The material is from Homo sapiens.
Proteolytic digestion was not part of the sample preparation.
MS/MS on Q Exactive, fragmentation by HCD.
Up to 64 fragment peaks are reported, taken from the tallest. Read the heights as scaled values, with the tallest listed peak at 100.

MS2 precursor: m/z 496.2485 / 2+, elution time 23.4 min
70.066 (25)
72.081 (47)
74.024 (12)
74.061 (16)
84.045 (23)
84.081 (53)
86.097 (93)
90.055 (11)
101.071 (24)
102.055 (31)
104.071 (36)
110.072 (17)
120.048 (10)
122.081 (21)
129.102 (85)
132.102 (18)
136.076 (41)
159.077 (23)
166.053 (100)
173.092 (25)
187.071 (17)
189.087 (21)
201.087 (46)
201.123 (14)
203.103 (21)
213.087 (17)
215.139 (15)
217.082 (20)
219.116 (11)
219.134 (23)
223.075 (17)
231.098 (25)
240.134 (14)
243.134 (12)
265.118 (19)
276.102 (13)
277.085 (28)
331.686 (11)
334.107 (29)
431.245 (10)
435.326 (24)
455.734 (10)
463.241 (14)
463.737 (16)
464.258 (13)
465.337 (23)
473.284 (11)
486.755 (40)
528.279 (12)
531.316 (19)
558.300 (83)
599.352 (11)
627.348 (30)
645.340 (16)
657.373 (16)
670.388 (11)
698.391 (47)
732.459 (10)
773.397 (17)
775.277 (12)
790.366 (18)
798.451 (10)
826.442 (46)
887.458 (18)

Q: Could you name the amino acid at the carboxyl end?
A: That is methionine (M).

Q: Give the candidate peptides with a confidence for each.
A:
- LEREVAQM(+15.99) (99%)

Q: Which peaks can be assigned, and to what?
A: 166.053 y1, 86.097 L/I immonium, 698.391 b6, 72.081 V immonium, 826.442 b7, 102.055 E immonium, 627.348 b5, 277.085 y2-NH3, 101.071 Q immonium, 84.045 E-H2O immonium, 215.139 a2, 276.102 y2-H2O, 243.134 b2, 528.279 b4, 670.388 a6, 599.352 a5, 798.451 a7